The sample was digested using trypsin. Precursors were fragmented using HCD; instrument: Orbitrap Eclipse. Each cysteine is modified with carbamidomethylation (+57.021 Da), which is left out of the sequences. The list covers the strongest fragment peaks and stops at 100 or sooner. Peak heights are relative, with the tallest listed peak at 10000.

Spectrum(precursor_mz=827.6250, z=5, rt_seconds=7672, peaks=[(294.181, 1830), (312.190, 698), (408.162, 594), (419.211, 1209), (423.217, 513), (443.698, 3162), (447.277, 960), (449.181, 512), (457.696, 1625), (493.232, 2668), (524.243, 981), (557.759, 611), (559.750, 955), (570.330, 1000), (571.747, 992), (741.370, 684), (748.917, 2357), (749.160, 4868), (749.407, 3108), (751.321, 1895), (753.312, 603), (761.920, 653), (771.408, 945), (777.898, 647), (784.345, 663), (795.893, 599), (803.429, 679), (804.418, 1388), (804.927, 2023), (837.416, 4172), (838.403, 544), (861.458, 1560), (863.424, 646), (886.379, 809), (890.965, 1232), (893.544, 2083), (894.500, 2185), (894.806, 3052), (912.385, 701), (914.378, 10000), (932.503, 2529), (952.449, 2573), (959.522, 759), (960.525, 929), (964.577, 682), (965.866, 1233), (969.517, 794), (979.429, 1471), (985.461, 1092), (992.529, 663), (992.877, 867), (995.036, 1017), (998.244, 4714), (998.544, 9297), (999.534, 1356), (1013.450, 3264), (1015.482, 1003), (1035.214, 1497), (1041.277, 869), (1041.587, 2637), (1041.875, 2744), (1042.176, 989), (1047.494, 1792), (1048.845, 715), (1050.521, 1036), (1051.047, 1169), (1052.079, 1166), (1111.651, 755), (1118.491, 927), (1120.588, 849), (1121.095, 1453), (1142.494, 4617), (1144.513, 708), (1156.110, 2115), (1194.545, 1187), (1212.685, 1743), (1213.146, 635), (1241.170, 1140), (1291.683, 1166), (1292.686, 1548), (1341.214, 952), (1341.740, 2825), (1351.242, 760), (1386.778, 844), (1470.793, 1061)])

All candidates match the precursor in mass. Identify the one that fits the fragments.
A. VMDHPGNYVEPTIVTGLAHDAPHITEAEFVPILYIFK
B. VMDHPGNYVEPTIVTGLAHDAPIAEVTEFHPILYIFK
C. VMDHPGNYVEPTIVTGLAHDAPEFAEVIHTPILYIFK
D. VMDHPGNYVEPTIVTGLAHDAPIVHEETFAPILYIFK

Choice D (VMDHPGNYVEPTIVTGLAHDAPIVHEETFAPILYIFK).

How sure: 0.99
Assignments:
| m/z | ion |
|---|---|
| 294.181 | y2 |
| 312.190 | internal PTI |
| 447.277 | y7^2 |
| 449.181 | b8-NH3^2 |
| 457.696 | b8^2 |
| 570.330 | y4 |
| 571.747 | b10^2 |
| 751.321 | b7 |
| 804.418 | y13^2 |
| 804.927 | y13^2 M+1 |
| 861.458 | y23^3 |
| 893.544 | y7 |
| 894.500 | y24^3 |
| 914.378 | b8 |
| 964.577 | y8 |
| 965.866 | y26^3 |
| 1013.450 | b9 |
| 1052.079 | y18^2 |
| 1111.651 | y9 |
| 1120.588 | y19^2 |
| 1121.095 | y19^2 M+1 |
| 1142.494 | b10 |
| 1156.110 | y20^2 |
| 1212.685 | y10 |
| 1241.170 | y22^2 |
| 1291.683 | y23^2 |
| 1341.214 | y24^2 |
| 1341.740 | y11 |
| 1470.793 | y12 |
Probable co-eluting peptide: AFKDIDIEDLEELDPDFIM(ox)AK/3 at m/z 828.40, with b7 803.429, y7 837.416, y8 952.449, b9 1047.494